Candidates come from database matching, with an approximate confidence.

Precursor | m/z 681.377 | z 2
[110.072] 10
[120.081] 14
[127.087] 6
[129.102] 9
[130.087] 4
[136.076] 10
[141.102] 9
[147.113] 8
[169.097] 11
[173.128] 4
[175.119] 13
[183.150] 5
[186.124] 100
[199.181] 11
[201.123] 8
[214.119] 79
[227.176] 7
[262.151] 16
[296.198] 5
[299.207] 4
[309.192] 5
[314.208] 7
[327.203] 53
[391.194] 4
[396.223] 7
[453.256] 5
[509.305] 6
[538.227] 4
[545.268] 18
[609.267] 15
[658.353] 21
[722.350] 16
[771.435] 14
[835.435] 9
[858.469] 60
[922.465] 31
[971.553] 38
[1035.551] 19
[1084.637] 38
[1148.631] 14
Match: NVLLSLLAM[+15.9949]ESR
Assignment confidence: 0.99
Molecular formula: C58H104N16O19S
Theoretical neutral mass: 1360.7384 Da
Intensity explained: 86%
Bond coverage: 10 of 11
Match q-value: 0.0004
Observed mass: 1360.739 Da
Interpreted peaks:
175.119,y1
262.151,y2
391.194,y3
538.227,y4
609.267,y5
722.350,y6
835.435,y7
922.465,y8
1035.551,y9
1148.631,y10
214.119,b2
327.203,b3
971.553,b9
545.268,y5-64
658.353,y6-64
771.435,y7-64
858.469,y8-64
1084.637,y10-64
309.192,b3-18
509.305,b5-18
186.124,a2
299.207,a3
173.128,LS-28 internal
199.181,LL-28 internal
201.123,LS internal
227.176,LL internal
296.198,LLS-18 internal
314.208,LLS internal

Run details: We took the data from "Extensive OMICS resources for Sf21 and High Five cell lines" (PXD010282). Species in the dataset: Spodoptera frugiperda and Trichoplusia ni. The sample: strain: Sf21; material: cells; extract: tryptic peptides, high pH reversed-phase prefractionated; method: MaxQuant Andromeda peak list, HCD FTMS. The sample was digested using trypsin. The software merged each recognised isotope cluster into one peak at charge 1.